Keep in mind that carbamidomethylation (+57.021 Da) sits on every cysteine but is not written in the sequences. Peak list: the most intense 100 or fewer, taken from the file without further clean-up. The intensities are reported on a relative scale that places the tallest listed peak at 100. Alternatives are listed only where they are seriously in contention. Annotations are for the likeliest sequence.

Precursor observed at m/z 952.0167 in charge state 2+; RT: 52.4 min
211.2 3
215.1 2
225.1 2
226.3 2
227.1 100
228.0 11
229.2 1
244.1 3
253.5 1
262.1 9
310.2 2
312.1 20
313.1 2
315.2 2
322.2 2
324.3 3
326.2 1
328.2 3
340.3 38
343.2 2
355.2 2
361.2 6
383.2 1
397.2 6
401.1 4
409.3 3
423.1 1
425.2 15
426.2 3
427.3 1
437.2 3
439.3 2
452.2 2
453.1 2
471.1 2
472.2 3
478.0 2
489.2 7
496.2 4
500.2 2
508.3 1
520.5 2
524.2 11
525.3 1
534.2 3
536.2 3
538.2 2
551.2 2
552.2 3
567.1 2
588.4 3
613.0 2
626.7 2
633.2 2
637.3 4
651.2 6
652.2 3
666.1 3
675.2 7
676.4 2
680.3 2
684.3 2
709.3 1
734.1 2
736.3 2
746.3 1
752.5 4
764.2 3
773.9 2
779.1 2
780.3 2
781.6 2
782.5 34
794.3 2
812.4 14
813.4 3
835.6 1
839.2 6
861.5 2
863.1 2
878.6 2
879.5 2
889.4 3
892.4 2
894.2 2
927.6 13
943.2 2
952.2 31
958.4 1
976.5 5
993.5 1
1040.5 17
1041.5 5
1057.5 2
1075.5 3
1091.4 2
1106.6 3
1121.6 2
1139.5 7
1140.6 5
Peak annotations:
262.1 → y2+
361.2 → y3+
489.2 → y4+
588.4 → y5+
812.4 → y7+
927.6 → y8+
1040.5 → y9+
1139.5 → y10+
684.3 → y12++
782.5 → y14++
227.1 → b2+
340.3 → b3+
437.2 → b4+
536.2 → b5+
651.2 → b6+
976.5 → b9+
244.1 → y2-H2O+
472.2 → y4-NH3+
312.1 → a3+
409.3 → a4+
736.3 → a7+
652.2 → b6+ 13C
813.4 → y7+ 13C
1041.5 → y9+ 13C
1140.6 → y10+ 13C
Assignment: PEIPVDLVIDHSVQVDK
Confidence: 99%
Not ruled out: nothing close
PTMs: none; Elemental formula: C85H139N21O28; Intensity explained: 58%; Protein: Aconitate hydratase A (citB, P09339); Location: 126-142; Neutral mass: 1902.019 Da; Termini: one end was not made by the enzyme

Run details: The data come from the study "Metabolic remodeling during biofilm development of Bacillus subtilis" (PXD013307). organism=Bacillus subtilis subsp. subtilis NCIB 3610 = ATCC 6051 = DSM 10. Sample details: strain: NCIB 3610; material: pellicle biofilm cells; time: 32 h. Cleavage enzyme: trypsin. How were the ions fragmented? By HCD. Expect fragment mass errors of up to 0.5 m/z.